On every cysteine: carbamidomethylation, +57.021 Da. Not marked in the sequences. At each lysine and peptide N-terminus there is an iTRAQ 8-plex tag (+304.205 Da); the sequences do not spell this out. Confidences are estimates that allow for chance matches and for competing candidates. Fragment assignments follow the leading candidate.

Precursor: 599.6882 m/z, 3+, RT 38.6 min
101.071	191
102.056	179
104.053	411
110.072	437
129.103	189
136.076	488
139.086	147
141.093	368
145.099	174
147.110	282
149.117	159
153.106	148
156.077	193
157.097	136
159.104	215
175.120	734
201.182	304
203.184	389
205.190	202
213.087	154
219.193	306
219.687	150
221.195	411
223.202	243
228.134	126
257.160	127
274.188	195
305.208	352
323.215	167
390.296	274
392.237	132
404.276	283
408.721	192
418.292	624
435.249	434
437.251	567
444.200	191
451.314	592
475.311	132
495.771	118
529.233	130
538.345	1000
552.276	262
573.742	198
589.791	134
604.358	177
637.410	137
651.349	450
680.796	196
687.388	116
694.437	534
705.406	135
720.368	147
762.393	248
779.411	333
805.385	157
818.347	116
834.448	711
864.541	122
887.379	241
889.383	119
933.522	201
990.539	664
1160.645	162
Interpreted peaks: 102.06 is Imm-E; 228.13 is int GLG; 390.30 is a1; 418.29 is b1; 451.31 is y1; 475.31 is b2; 538.35 is y2; 604.36 is b3; 637.41 is y3; 687.39 is b4-18; 694.44 is y4; 705.41 is b4; 834.45 is b5; 864.54 is y6; 933.52 is b6; 990.54 is b7; 1160.65 is b9
Ranking:
  LGETEVGLGVSK (confidence 99%)
Molecular formula: C65[13C]14H137N19[15N]2O25 | Precursor mass error: -4.3 ppm | Intensity explained: 33% | Backbone bonds with an ion: 11 of 11 | Protein match: Uncharacterized protein (C7M84_024389, A0A3R7MPE8) | Organism: Penaeus vannamei | Order taken from the database: none

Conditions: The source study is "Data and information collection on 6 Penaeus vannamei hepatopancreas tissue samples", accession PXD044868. The sample is from Penaeus vannamei. Sample details: material: hepatopancreas; treatment: white spot syndrome virus infection; time: 12 h post infection. Digestion was done with trypsin. The measurements were made on Q Exactive HF.